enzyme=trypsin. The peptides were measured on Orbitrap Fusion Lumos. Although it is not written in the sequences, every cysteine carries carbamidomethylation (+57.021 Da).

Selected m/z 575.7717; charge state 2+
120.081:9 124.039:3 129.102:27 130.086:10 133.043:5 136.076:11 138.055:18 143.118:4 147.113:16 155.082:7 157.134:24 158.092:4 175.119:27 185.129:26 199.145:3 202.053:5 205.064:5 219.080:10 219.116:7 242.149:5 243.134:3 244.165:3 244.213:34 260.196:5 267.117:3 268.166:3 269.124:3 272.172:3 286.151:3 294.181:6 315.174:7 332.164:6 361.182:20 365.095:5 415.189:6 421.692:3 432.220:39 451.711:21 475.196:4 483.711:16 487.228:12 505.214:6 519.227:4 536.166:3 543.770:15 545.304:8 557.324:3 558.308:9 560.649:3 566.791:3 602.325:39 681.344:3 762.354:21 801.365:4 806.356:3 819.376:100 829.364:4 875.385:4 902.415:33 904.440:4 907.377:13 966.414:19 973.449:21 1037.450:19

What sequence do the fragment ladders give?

The 2+ precursor at m/z 575.7717 corresponds to a neutral mass of 1149.529 Da.

y ladder (C-terminus first), start = water + proton (19.018):
y1 175.119: +156.101 = R
y ion 361.182: +186.063 = a gap (could be W, or A + D, or E + G, in either order)
y ion 432.220: +71.038 = A
y ion 545.304: +113.084 = L/I
y ion 602.325: +57.021 = G
y ion 762.354: +160.029 = C(+57.02)
y ion 819.376: +57.022 = G
y ion 966.414: +147.038 = M(+15.99)
y ion 1037.450: +71.036 = A
The last y ion falls 113.09 short of MH+, which corresponds to L/I

The b ladder begins at 1.007 (a proton) and is read from the N-terminus:
b2 185.129: +184.122 = a gap (could be A + L/I, in either order)
b3 332.164: +147.035 = M(+15.99)

Sequence with mass gaps: LAM(+15.99)GCGLA<186.063>R. Any L could be I.

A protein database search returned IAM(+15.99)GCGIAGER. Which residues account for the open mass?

Gap 186.063 -> GE (186.064)
Peptide mass: 1149.527 Da (calculated).

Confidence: confident
Assigned peaks: 175.119 is y1+ +R, 361.182 is y3+ +GE, 432.220 is y4+ +A, 545.304 is y5+ +I, 602.325 is y6+ +G, 762.354 is y7+ +C, 819.376 is y8+ +G, 966.414 is y9+ +M(+15.99), 483.711 is y9++, 1037.450 is y10+ +A, 519.227 is y10++, 185.129 is b2+ +IA, 332.164 is b3+ +M(+15.99), 158.092 is y1-NH3+, 286.151 is y2-H2O+, 415.189 is y4-NH3+, 801.365 is y8-H2O+, 902.415 is y9-CH4SO+, 451.711 is y9-CH4SO++, 475.196 is y9-NH3++, 973.449 is y10-CH4SO+, 487.228 is y10-CH4SO++, 268.166 is b3-CH4SO+, 829.364 is b9-H2O+, 157.134 is a2+, 543.770 is prec-CH4SO++, 205.064 is int(M(+15.99)G), 219.080 is int(AM(+15.99)), 242.149 is int(GIA), 365.095 is int(M(+15.99)GC), 133.043 is immonium C(cam)